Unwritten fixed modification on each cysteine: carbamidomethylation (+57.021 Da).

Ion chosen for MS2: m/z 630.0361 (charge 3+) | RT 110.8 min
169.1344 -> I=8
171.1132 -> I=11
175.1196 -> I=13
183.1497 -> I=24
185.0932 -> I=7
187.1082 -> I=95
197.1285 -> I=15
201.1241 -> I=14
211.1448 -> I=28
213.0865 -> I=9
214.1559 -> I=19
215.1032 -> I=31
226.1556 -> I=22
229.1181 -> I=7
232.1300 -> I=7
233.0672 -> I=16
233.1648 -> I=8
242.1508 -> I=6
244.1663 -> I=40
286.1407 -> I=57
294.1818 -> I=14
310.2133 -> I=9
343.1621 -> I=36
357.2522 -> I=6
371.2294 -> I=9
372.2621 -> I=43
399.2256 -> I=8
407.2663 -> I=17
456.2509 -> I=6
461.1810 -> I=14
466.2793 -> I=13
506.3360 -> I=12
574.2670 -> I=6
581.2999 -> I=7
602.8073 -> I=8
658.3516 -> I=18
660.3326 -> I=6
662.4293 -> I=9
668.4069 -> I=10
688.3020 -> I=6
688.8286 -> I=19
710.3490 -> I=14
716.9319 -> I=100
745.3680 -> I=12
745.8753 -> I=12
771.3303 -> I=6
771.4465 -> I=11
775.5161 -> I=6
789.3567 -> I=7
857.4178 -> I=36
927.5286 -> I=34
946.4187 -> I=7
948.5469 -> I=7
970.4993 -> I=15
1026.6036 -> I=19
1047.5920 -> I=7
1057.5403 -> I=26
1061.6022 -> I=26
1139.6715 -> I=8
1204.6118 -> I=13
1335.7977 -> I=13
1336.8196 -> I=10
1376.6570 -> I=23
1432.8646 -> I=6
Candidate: DVQLPPVLVGVLGNDPKK
Probability: 95%
Theoretical neutral mass: 1887.0829 Da | Precursor error: +1.9 ppm | Backbone bonds with an ion: 10 of 17 | From protein: Peptidase M20 dimerisation domain-containing protein (A0A8R2APB7) | Taxon: Bombyx mori
Fragment ions: 372.2621 is y3, 658.3516 is y6, 771.4465 is y7, 927.5286 is y9, 1026.6036 is y10, 1139.6715 is y11, 1335.7977 is y13, 668.4069 is y13++, 1432.8646 is y14, 716.9319 is y14++, 215.1032 is b2, 343.1621 is b3, 456.2509 is b4, 187.1082 is a2, 294.1818 is internal PPV, 310.2133 is internal PVL, 407.2663 is internal LPPV, 506.3360 is internal PPVLV
Further peaks fit a co-eluting peptide: IGDLLGDFSLFEDKYR (3+), giving 171.1132 is b2, 175.1196 is y1, 286.1407 is b3, 399.2256 is b4, 466.2793 is y3, 710.3490 is y5, 857.4178 is y6, 970.4993 is y7, 1057.5403 is y8, 1376.6570 is y11

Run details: This sample is of Bombyx mori origin. Sample details: material: whole animal; time: pupa, day 3 post-pupation; stage: pupa. Proteins were digested with trypsin. The fragmentation method was HCD, and the measurements were made on Orbitrap Exploris 480.